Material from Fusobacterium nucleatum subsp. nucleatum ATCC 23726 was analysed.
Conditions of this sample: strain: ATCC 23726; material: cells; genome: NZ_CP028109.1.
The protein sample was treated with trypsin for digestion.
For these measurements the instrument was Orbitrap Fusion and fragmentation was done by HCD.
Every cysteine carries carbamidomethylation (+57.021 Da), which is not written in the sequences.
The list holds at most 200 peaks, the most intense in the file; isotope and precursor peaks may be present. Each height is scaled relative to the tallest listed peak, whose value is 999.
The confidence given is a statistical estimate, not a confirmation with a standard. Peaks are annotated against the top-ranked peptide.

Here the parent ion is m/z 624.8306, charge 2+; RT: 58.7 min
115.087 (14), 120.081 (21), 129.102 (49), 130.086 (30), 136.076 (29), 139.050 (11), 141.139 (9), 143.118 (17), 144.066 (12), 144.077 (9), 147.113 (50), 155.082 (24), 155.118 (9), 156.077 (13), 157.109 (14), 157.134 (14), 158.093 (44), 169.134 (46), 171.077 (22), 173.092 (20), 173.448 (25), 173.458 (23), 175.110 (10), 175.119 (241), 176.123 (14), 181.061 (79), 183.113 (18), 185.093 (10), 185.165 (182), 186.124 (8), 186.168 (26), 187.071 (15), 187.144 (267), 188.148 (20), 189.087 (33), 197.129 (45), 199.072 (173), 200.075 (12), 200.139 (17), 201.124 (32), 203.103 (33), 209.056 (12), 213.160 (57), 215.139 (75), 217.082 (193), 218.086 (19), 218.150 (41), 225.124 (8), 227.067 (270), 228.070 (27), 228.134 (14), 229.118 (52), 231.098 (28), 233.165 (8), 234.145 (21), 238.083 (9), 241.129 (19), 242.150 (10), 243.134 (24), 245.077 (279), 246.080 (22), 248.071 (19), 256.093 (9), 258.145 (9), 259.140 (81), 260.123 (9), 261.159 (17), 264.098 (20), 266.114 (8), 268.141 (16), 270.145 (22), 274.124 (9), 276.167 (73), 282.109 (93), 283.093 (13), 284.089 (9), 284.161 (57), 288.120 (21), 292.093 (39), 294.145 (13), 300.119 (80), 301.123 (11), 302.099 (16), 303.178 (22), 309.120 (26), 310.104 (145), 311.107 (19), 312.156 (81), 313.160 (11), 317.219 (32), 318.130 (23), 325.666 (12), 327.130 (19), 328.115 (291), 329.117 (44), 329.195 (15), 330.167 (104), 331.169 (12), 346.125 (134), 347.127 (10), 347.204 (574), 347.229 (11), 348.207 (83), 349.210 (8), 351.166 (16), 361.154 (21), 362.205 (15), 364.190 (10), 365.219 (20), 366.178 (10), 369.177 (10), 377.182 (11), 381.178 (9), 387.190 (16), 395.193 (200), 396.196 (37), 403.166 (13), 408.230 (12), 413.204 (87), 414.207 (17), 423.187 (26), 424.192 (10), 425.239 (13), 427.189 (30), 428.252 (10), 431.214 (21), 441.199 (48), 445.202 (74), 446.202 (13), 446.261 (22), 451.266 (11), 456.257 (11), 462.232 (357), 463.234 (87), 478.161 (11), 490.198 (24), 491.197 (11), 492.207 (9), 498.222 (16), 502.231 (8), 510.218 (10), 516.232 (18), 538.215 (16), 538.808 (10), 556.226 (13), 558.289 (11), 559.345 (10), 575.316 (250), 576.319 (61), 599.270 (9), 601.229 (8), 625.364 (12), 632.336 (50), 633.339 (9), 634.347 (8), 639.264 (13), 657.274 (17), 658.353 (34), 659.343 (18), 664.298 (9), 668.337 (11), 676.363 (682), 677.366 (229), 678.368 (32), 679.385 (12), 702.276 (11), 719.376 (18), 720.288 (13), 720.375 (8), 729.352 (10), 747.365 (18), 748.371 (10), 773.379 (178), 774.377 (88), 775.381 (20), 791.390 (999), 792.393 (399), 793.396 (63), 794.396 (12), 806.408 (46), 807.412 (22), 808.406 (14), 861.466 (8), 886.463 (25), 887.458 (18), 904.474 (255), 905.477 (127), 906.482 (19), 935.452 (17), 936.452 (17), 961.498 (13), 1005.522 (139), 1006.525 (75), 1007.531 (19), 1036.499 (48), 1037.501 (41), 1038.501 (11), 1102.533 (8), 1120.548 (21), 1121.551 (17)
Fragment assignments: 129.102 = y1-H2O+, 130.086 = y1-NH3+, 147.113 = y1+, 185.165 = a2+, 186.168 = a2+ iso1, 200.139 = y2-H2O+, 201.124 = y2-NH3+, 213.160 = b2+, 218.150 = y2+, 317.219 = y3+, 395.193 = y7-NH3++, 425.239 = b4-H2O+, 428.252 = y4-H2O+, 446.261 = y4+, 559.345 = y5+, 719.376 = y6+, 720.375 = y6+ iso1, 806.408 = y7+, 807.412 = y7+ iso1, 935.452 = y8+, 936.452 = y8+ iso1, 1036.499 = y9+, 1037.501 = y9+ iso1, 1038.501 = y9+ iso2
Top candidate: LVTESCLEVAK [fairly confident]
PTMs: only the fixed ones | Theoretical neutral mass: 1247.6431 Da | Precursor mass error: +2.8 ppm | Intensity explained: 9% | Bonds covered: 9 of 10 | From protein: S-methyl-5-thioribose-1-phosphate isomerase (mtnA, D5RDB1) | Residues: 109-119 | Precursor neutral mass: 1247.647 Da | Order taken from the database: L1-V2
Looks chimeric with: EDTLDTIDATR, 2+, precursor 625.30. Ions: 175.119 = y1+, 245.077 = b2+, 276.167 = y2+, 346.125 = b3+, 347.204 = y3+, 462.232 = y4+, 575.316 = y5+, 676.363 = y6+, 791.390 = y7+, 904.474 = y8+, 1005.522 = y9+, 1120.548 = y10+